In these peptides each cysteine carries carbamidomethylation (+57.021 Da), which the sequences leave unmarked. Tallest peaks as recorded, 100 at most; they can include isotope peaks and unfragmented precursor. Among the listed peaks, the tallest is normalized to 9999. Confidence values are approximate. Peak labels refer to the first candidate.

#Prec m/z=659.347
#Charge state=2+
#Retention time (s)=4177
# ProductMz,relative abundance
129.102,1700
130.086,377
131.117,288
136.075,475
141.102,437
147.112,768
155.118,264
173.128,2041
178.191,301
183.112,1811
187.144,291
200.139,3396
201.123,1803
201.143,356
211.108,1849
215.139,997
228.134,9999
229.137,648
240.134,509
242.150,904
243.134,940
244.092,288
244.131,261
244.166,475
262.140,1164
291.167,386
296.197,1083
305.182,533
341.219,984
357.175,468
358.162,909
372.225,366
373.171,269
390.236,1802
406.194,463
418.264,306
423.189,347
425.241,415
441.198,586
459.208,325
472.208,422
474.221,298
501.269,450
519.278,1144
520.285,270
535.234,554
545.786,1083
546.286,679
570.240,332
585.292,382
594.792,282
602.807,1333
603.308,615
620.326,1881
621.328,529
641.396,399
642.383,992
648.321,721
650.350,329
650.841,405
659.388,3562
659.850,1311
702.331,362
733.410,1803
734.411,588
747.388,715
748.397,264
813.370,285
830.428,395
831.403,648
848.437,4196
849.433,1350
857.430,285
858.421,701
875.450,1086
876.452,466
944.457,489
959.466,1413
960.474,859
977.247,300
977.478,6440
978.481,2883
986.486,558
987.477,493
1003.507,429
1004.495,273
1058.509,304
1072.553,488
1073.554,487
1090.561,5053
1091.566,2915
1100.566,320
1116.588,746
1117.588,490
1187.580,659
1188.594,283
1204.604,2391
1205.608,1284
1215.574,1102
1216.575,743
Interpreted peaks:
147.11: y1 +K
262.14: y2 +D
390.24: y3 +K
519.28: y4 +E
620.33: y5 +T
733.41: y6 +L
848.44: y7 +D
977.48: y8 +E
1090.56: y9 +I
545.79: y9++
1204.60: y10 +N
602.81: y10++
228.13: b2 +IN
341.22: b3 +I
585.29: b5 +ED
129.10: y1-H2O
130.09: y1-NH3
244.13: y2-H2O
372.23: y3-H2O
501.27: y4-H2O
830.43: y7-H2O
831.40: y7-NH3
959.47: y8-H2O
1072.55: y9-H2O
1187.58: y10-NH3
211.11: b2-NH3
200.14: a2
650.35: prec-H2O++
650.84: prec-NH3++
187.14: LT-CO internal
215.14: LT internal
243.13: IE internal
357.18: NIE internal
358.16: IED internal
373.17: EKD internal
459.21: EDLT internal
472.21: NIED internal
474.22: TEKD internal
201.14: a2 M+1
229.14: b2 M+1
520.29: y4 M+1
546.29: y9++ M+1
603.31: y10++ M+1
621.33: y5 M+1
734.41: y6 M+1
849.43: y7 M+1
960.47: y8-H2O M+1
978.48: y8 M+1
1073.55: y9-H2O M+1
1091.57: y9 M+1
1205.61: y10 M+1
Proposed sequence: INIEDLTEKDK (firm, 99%)
PTMs: none
Monoisotopic mass: 1316.6824 Da
Share of listed intensity explained: 69%
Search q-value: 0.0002
Observed mass: 1316.679 Da
Order taken from the database: none

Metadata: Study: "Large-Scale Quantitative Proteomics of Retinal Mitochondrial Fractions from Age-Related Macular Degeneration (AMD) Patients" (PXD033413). The biological source of the sample is Homo sapiens. Sample conditions: material: retinal pigment epithelium, organelle-enriched fraction; clinical group: early AMD (Minnesota Grading System stage 2). The sample was digested using trypsin. The instrument in this experiment was Orbitrap Fusion Lumos.